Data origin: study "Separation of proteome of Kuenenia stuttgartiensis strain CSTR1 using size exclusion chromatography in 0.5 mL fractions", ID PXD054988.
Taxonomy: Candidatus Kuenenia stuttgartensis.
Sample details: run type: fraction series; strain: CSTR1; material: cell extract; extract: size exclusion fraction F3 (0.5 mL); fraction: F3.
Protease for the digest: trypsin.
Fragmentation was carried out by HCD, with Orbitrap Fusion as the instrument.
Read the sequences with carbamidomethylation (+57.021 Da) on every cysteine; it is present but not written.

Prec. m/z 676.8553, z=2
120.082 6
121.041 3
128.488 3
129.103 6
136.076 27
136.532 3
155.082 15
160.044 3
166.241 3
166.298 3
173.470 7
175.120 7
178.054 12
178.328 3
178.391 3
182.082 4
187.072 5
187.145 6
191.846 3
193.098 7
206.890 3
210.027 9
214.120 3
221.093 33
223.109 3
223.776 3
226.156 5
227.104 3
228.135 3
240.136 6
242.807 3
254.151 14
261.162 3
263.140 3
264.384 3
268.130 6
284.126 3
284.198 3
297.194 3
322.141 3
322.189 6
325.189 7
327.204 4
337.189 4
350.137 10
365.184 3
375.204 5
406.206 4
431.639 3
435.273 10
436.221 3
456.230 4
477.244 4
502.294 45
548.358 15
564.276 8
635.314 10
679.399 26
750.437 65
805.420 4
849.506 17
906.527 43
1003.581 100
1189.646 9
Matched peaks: y1 = 175.120, y2 = 322.189, y3 = 435.273, y4 = 548.358, y5 = 679.399, y6 = 750.437, y7 = 849.506, y8 = 906.527, y9 = 1003.581, y9^2 = 502.294, y11 = 1189.646, b2 = 221.093, b3 = 350.137, a2 = 193.098, a3 = 322.141, internal-PG = 155.082, internal-GE = 187.072, internal-EP = 227.104, internal-GVA = 228.135, internal-PGV = 254.151, internal-LF = 261.162, internal-GEP = 284.126, internal-PGVA = 325.189, internal-PGVAM = 456.230, imm F = 120.082, imm Y = 136.076
First choice: YGEPGVAMLLFR (99%)
Modifications: none
Bond coverage: 11 of 11
Protein match: Nitrite oxidoreductase subunit A (narG, Q1PZD8)
Taxon: Kuenenia stuttgartiensis
Neutral mass: 1351.696 Da
Order not fixed by the main ion series: none